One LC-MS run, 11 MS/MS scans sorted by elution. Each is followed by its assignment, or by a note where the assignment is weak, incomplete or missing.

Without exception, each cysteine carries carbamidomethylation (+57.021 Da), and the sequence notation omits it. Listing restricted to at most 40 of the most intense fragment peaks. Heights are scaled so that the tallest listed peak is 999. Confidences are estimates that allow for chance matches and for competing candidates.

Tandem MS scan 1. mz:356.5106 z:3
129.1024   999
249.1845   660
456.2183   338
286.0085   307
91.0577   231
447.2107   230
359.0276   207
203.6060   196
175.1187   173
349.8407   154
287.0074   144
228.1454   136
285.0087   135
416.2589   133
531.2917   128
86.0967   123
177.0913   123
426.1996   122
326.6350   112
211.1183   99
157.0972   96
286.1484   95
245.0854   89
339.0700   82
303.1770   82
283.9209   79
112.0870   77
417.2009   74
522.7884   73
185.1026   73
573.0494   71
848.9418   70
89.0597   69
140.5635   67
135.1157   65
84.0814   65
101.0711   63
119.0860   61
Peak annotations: 86.0967 is immonium L/I | 101.0711 is immonium Q | 112.0870 is immonium R-17 | 129.1024 is a2 | 157.0972 is b2 | 175.1187 is y1 | 228.1454 is internal-AR | 286.1484 is y2-17 | 303.1770 is y2 | 326.6350 is b6^2 | 416.2589 is y3 | 447.2107 is b8^2 | 456.2183 is y7^2 | 531.2917 is y4
Proposed sequence: GVAREDIQR + an aluminium ion in place of three protons (+23.958 Da) (site open)
Estimated confidence: 90%
Taxon: Bacillus atrophaeus

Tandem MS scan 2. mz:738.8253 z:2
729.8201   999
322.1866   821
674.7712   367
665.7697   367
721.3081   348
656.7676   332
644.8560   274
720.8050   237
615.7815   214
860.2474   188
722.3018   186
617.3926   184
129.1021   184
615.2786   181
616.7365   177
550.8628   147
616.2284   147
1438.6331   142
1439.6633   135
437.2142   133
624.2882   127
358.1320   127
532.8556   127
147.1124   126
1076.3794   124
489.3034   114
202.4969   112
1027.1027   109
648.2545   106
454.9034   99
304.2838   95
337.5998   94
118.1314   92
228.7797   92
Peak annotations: 129.1021 is y1-18 | 147.1124 is y1 | 358.1320 is b3 | 489.3034 is y4 | 615.2786 is y9-18^2 | 615.7815 is y9-17^2 | 616.2284 is b9^2 | 617.3926 is y5 | 624.2882 is y9^2 | 656.7676 is b10-18^2 | 665.7697 is b10^2 | 729.8201 is precursor-18^2 | 860.2474 is b6
Proposed sequence: NDQYWDKDKVK with a calcium ion in place of two protons (+37.947 Da); the site is not settled
Estimated confidence: 90%
Taxon: Bacillus atrophaeus

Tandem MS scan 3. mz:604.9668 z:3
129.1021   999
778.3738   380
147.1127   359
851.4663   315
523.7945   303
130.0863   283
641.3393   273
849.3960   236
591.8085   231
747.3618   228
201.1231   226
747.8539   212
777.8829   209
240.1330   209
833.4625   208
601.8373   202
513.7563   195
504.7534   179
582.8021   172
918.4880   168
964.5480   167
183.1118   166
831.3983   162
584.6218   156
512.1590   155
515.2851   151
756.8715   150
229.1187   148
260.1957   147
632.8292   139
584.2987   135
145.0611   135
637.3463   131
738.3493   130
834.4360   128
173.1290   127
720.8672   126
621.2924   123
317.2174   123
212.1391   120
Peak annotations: 129.1021 is y1-18 | 130.0863 is y1-17 | 145.0611 is b2 | 147.1127 is y1 | 240.1330 is b3-18 | 260.1957 is y2 | 512.1590 is b5 | 515.2851 is y9-17^2 | 523.7945 is y9^2 | 601.8373 is y11^2 | 720.8672 is y13^2 | 778.3738 is y14^2 | 918.4880 is y8
Proposed sequence: GSLDDVGVKAENDKTLK with an aluminium ion in place of three protons (+23.958 Da) (unlocalised)
Estimated confidence: 90%
Taxon: Bacillus atrophaeus

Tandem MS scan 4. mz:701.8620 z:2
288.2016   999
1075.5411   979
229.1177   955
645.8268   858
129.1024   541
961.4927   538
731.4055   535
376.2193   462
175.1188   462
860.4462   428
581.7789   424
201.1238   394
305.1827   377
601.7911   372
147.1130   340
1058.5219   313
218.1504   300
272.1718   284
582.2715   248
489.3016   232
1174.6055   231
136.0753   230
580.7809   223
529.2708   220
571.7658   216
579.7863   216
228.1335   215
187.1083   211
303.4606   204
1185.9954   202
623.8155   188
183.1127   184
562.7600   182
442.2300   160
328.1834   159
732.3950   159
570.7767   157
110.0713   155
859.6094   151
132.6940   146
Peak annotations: 129.1024 is y1-18 | 147.1130 is y1 | 201.1238 is a2 | 218.1504 is y2 | 229.1177 is b2 | 305.1827 is y3 | 328.1834 is b3 | 376.2193 is y4 | 442.2300 is b4 | 489.3016 is y5 | 529.2708 is y10-18^2 | 731.4055 is y7 | 860.4462 is y8 | 961.4927 is y9 | 1058.5219 is y10-17 | 1075.5411 is y10 | 1174.6055 is y11
Proposed sequence: IN[Deamidated]VNTENQIASAK
Estimated confidence: 95%
PTMs: deamidation on N2
Theoretical neutral mass: 1401.7100 Da
Taxon: Bacillus atrophaeus

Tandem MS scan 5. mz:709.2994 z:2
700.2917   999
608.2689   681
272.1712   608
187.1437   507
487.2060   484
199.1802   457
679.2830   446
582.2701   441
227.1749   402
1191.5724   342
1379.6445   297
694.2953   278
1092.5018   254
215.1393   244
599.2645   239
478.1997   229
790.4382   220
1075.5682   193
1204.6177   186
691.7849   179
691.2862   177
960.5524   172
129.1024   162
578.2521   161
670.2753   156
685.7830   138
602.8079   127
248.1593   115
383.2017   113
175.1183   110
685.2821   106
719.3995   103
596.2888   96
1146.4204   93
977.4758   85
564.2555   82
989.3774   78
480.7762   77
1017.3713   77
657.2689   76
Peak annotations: none made
Proposed sequence: unassigned

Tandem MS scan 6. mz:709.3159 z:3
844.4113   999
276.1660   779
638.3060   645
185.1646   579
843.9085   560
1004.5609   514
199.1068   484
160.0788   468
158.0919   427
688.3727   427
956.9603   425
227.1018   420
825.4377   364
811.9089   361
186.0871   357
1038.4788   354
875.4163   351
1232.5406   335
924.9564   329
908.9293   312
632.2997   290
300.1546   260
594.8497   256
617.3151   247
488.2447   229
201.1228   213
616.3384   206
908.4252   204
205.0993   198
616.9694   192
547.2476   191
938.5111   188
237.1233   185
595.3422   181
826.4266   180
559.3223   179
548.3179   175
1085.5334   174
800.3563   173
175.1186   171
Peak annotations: 158.0919 is y1-17 | 175.1186 is y1 | 205.0993 is a2 | 276.1660 is y2 | 488.2447 is y4 | 616.3384 is y5 | 875.4163 is y8 | 1038.4788 is y9
Proposed sequence: MTYEDAM[Oxidation]NLYGSDKPDTR at M+3
Estimated confidence: 45%
Could also be: M[Oxidation]TYEDAMNLYGSDKPDTR at M+3 (prob. 35%); MTYEDAM[Oxidation]N[Deamidated]LYGSDKPDTR at M+2 (prob. 5%)
Taxon: Bacillus atrophaeus

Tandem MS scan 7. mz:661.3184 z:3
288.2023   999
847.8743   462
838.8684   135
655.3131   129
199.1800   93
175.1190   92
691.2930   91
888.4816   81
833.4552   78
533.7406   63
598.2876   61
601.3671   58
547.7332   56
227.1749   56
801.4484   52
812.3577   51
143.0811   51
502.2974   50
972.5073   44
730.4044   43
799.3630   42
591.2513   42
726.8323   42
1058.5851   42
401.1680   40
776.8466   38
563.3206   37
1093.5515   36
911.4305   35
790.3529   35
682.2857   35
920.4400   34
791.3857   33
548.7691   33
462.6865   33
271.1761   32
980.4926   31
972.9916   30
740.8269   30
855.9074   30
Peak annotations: 143.0811 is b2 | 175.1190 is y1 | 271.1761 is y2-17 | 288.2023 is y2 | 401.1680 is b4 | 462.6865 is b8^2 | 502.2974 is y4 | 547.7332 is b10^2 | 591.2513 is b11^2 | 601.3671 is y5 | 655.3131 is precursor-18^3 | 682.2857 is b13-18^2 | 691.2930 is b13^2 | 730.4044 is y6 | 740.8269 is b14^2 | 790.3529 is b15^2 | 791.3857 is y14^2 | 801.4484 is y7 | 838.8684 is b16-18^2 | 847.8743 is b16^2 | 855.9074 is y15^2 | 888.4816 is y8 | 911.4305 is y16-18^2 | 920.4400 is y16^2 | 1058.5851 is y10
Proposed sequence: AAEELEKDGISAEVVDLR with a calcium ion in place of two protons (+37.947 Da) (unlocalised)
Estimated confidence: 90%
Taxon: Bacillus atrophaeus

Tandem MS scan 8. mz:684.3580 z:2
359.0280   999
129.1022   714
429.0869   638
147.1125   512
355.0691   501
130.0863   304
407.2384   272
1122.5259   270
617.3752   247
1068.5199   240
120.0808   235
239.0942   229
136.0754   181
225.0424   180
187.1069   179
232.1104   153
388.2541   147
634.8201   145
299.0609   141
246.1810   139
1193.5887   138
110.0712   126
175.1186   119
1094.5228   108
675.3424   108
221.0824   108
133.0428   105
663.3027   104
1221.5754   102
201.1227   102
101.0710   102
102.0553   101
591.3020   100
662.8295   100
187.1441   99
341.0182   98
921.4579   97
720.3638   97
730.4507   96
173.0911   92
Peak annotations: 102.0553 is immonium E | 129.1022 is y1-18 | 130.0863 is y1-17 | 147.1125 is y1 | 187.1069 is b2 | 246.1810 is y2 | 388.2541 is y4 | 591.3020 is y11^2 | 634.8201 is y12^2 | 675.3424 is precursor-18^2 | 1068.5199 is y10 | 1122.5259 is b11
Proposed sequence: VSITDEAIEAAVK with a sodium ion in place of a proton (+21.982 Da) (unlocalised)
Estimated confidence: 90%
Taxon: Bacillus atrophaeus

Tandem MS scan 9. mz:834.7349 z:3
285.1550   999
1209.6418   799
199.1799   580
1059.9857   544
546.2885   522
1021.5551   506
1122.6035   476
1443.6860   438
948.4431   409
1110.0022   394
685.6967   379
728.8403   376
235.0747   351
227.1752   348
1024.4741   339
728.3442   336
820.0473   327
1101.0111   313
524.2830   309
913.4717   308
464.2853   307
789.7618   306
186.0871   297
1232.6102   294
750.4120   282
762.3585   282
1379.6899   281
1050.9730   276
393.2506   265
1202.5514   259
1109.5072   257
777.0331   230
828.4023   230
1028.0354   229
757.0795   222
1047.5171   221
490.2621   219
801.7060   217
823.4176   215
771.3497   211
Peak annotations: 285.1550 is b3 | 546.2885 is y6 | 728.3442 is b13^2 | 728.8403 is b13^2 M+1 | 762.3585 is y8 | 801.7060 is y22^3 | 948.4431 is y9 | 1024.4741 is y18^2 | 1047.5171 is y10 | 1050.9730 is b19^2 | 1059.9857 is y19^2 | 1101.0111 is y20-17^2 | 1109.5072 is y20^2 | 1110.0022 is y20^2 M+1
Proposed sequence: VGQVANYDKLTLDVWTDGSTGPK plus a potassium ion in place of a proton (+37.956 Da), site not determined
Estimated confidence: 40%

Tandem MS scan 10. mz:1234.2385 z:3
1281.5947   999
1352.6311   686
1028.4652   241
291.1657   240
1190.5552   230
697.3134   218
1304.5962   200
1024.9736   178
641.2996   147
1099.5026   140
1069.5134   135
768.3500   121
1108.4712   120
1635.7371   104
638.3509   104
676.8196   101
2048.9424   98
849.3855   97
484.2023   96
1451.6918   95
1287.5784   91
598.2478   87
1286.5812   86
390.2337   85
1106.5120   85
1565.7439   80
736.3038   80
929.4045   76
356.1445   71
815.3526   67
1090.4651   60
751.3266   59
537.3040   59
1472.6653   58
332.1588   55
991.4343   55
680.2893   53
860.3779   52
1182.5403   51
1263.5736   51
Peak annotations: 291.1657 is y3 | 332.1588 is internal-AYP | 356.1445 is internal-PEE | 390.2337 is y4 | 484.2023 is internal-PEEQ | 537.3040 is y5 | 598.2478 is internal-PEEQN | 638.3509 is y6 | 641.2996 is y12^2 | 676.8196 is y13^2 | 697.3134 is internal-PEEQNV | 736.3038 is b7 | 849.3855 is b8 | 1024.9736 is y19^2 | 1069.5134 is y10 | 1090.4651 is b11-18 | 1106.5120 is y20^2 | 1108.4712 is b11 | 1263.5736 is y12-18 | 1281.5947 is y12 | 1286.5812 is b13-18 | 1287.5784 is b13-17 | 1304.5962 is b13 | 1352.6311 is y13 | 1451.6918 is y14 | 1565.7439 is y15 | 2048.9424 is y19
Proposed sequence: GQYQAGMIDGSPVP[Oxidation]AYPEEQNVAPDSNTETFVSGK at M+1
Estimated confidence: 80%
Could also be: GQYQAGMIDGSP[Oxidation]VPAYPEEQNVAPDSNTETFVSGK at M+1 (prob. 10%)
Taxon: Bacillus atrophaeus

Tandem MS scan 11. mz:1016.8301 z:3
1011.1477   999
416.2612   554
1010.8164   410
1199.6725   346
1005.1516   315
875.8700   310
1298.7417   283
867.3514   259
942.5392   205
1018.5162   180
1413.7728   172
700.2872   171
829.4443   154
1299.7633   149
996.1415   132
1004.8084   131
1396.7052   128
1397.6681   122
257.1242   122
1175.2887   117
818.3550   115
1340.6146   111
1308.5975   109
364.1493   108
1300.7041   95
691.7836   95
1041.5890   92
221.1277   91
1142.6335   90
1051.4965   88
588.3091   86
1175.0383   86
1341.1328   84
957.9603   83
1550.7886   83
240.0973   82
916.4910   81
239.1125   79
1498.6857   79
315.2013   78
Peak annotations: 239.1125 is b2-18 | 240.0973 is b2-17 | 257.1242 is b2 | 416.2612 is y4 | 588.3091 is y6 | 818.3550 is b13^2 | 829.4443 is y8 | 867.3514 is b14-17^2 | 875.8700 is b14^2 | 942.5392 is y9 | 1010.8164 is precursor-18^3 | 1011.1477 is precursor-17^3 | 1041.5890 is y10 | 1142.6335 is y11 | 1199.6725 is y12 | 1298.7417 is y13 | 1308.5975 is b23-17^2 | 1396.7052 is y25^2 | 1413.7728 is y14 | 1498.6857 is b12
Proposed sequence: QQIQNYQSEIEVHDVGTVIQIGDGIAR, carrying a potassium ion in place of a proton (+37.956 Da) at an undetermined site
Estimated confidence: 40%

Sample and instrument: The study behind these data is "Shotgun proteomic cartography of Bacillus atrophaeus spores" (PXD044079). The material is from Bacillus atrophaeus ATCC 9372. The protease used was trypsin. Measurements were performed with Q Exactive HF as the instrument.